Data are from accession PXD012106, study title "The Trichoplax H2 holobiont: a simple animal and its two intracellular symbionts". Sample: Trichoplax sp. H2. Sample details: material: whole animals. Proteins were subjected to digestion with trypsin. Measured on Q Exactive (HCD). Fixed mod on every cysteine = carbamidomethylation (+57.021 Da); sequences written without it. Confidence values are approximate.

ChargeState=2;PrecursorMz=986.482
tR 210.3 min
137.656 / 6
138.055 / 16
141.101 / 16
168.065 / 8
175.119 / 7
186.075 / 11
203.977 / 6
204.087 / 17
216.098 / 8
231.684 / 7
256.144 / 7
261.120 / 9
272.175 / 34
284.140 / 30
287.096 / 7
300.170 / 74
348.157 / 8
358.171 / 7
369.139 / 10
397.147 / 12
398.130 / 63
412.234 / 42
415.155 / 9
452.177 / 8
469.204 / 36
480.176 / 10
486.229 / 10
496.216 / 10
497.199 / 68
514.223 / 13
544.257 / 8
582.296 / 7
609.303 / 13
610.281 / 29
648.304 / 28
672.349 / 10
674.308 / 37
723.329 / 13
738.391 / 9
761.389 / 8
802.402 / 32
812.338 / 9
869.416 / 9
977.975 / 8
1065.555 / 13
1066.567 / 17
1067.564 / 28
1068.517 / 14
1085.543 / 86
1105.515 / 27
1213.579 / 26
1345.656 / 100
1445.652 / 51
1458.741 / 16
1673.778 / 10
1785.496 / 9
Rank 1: QGNDVLPYPWKPTQSQN
Confidence: 99%
Backbone bonds with an ion: 8 of 16
From protein: Mitochondrial genome maintenance protein MGM101 (TRIADDRAFT_55661, B3RVI1)
Position in protein: 226-242
Neutral mass: 1970.949 Da
Order not shown by the fragments: Q1-D4, P7-Y8, P9-W10, P12-Q14, Q16-N17
What each peak is:
ion	m/z
internal QS	216.098
internal PW-CO	256.144
y2	261.120
internal PW	284.140
internal GND	287.096
y3	348.157
b4-H2O	397.147
b4-NH3	398.130
internal PWK	412.234
b4	415.155
y8-NH3++	486.229
b5-H2O	496.216
b5-NH3	497.199
b5	514.223
internal PYPW	544.257
b6-H2O	609.303
b6-NH3	610.281
internal PYPWK	672.349
y6	674.308
internal PWKPTQ	738.391
y7	802.402
b8-H2O	869.416
parent-NH3++	977.975
y9-NH3	1068.517
y9	1085.543
y11	1345.656
y12	1458.741